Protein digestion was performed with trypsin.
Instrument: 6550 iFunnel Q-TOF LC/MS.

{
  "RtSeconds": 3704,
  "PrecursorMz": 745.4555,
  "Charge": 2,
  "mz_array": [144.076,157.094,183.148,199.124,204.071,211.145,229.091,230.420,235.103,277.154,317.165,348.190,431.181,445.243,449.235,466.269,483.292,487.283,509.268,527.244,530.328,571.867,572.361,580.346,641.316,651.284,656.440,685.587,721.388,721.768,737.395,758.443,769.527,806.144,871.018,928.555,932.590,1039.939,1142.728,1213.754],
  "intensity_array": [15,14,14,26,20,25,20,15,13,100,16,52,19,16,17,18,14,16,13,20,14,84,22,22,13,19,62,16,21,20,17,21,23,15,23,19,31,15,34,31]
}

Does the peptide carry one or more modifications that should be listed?
Negative.

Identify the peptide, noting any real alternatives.
IYAPLYLIAAILR
Match confidence: firm, 99%
Next best: none found

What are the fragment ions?
y6+: 656.440
y7+: 769.527
y8+: 932.590
y10+: 1142.728
y10++: 571.867
y11+: 1213.754
b2+: 277.154
b3+: 348.190
b4+: 445.243
b6+: 721.388
int(PL-CO): 183.148
int(PL): 211.145

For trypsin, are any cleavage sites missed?
None present.

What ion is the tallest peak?
The ion b2+ accounts for m/z 277.154: the first 2 residues (IY), charge 1+.